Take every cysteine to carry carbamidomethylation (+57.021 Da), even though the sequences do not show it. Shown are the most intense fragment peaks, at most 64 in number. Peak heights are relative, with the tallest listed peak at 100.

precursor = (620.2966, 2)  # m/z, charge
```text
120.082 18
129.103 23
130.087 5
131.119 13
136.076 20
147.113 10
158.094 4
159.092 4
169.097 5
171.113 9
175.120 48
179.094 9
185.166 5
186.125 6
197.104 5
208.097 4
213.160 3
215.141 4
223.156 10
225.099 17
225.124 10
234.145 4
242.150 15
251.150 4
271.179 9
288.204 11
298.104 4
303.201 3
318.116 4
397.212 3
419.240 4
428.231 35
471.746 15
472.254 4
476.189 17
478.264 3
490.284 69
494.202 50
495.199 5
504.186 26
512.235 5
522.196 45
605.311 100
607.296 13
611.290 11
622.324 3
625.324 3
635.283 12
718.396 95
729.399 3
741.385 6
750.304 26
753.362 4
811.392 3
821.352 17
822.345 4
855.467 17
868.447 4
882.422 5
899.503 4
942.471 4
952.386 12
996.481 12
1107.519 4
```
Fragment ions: [(175.120, "y1 +R"), (288.204, "y2 +L"), (419.240, "y3 +M"), (490.284, "y4 +A"), (605.311, "y5 +D"), (718.396, "y6 +L"), (428.231, "y7++ +H"), (471.746, "y8++ +S"), (298.104, "b3 +(pyro)-QGE"), (522.196, "b5 +SH"), (635.283, "b6 +L"), (750.304, "b7 +D"), (821.352, "b8 +A"), (952.386, "b9 +M"), (158.094, "y1-NH3"), (271.179, "y2-NH3"), (504.186, "b5-H2O"), (494.202, "a5"), (611.290, "precursor-H2O++"), (197.104, "int. SH-CO"), (223.156, "int. HL-CO"), (225.099, "int. SH"), (251.150, "int. HL"), (318.116, "int. DAM")]
Assignment: (pyro)-QGESHLDAMLR [0.99]
PTMs: cyclisation to pyroglutamate on the N-terminus
Elemental formula: C51H82N16O18S
Monoisotopic mass: 1238.5714 Da

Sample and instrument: Derived from Arabidopsis thaliana. Sample details: strain: Col-0; genotype: wild type; material: seedlings (cotyledons); treatment: lincomycin; time: 6 days after sowing; extract: soluble protein fraction. Digestion of the proteins employed trypsin. The measurements were made on Q Exactive.